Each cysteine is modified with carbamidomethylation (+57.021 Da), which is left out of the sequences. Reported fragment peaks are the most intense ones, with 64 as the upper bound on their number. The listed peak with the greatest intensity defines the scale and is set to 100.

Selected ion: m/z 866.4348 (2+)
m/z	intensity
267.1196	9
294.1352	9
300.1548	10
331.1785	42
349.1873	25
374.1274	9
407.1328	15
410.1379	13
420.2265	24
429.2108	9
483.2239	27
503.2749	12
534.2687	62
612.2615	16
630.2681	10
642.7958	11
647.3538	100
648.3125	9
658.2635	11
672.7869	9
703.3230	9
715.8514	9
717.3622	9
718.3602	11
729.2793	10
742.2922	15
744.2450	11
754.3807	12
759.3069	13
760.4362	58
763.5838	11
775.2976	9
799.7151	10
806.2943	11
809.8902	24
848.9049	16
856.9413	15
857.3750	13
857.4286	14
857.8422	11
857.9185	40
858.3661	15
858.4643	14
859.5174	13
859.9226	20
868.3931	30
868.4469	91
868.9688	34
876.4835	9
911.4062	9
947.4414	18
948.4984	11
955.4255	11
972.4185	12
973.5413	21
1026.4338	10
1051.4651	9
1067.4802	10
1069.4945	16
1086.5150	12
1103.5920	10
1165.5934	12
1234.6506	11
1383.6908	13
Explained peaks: y2 349.1873, y3 420.2265, y4 534.2687, y5 647.3538, y6 760.4362, y7 859.5174, y8 973.5413, y14(2+) 809.8902, b6 630.2681, b7 759.3069, b9 972.4185, b13 1383.6908, y2-18 331.1785, y12-17(2+) 715.8514, b5-18 483.2239, b6-18 612.2615, b7-17 742.2922, b10-18 1067.4802, precursor-18(2+) 857.4286, precursor-17(2+) 857.9185
Sequence: LNGTDEENVILNAW[Oxidation]K [0.60]

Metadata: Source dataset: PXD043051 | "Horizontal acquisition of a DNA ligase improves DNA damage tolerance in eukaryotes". Source organism: Adineta vaga. Experimental condition: material: whole animal soluble protein extract. Digested with trypsin. The peptides were measured on timsTOF Pro.